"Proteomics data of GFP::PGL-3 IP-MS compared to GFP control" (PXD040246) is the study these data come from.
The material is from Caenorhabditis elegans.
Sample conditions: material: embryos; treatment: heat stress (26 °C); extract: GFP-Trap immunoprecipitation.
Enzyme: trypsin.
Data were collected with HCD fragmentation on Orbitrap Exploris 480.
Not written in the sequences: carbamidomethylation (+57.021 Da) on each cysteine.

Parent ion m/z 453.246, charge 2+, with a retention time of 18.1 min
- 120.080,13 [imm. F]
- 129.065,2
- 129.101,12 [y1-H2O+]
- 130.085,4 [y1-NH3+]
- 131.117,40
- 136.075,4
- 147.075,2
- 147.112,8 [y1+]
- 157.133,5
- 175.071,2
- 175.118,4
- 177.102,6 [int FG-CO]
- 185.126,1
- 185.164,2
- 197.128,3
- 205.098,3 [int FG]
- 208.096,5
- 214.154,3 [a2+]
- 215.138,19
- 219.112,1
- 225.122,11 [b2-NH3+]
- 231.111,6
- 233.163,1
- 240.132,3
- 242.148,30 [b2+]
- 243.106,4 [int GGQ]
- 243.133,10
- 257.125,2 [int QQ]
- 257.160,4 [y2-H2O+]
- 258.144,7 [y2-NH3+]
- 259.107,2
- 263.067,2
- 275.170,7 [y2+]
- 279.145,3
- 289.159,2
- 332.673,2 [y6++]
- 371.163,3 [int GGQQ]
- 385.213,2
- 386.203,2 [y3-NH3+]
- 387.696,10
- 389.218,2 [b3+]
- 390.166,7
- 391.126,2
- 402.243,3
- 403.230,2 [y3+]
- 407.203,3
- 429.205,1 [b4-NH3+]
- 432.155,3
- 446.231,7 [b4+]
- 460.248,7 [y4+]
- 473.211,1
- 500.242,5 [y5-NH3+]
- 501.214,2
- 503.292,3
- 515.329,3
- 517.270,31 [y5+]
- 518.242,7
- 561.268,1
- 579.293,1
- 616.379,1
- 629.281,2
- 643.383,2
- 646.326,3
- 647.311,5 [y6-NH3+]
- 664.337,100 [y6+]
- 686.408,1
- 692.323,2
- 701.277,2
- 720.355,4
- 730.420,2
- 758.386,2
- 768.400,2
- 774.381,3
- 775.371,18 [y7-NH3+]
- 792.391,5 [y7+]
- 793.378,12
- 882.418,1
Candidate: LQFGGQQK (confident)
PTMs: none; Molecular formula: C40H64N12O12; Theoretical neutral mass: 904.4767 Da; Bonds covered: 7 of 7; Protein: RanBP2-type domain-containing protein (npp-7, P91457)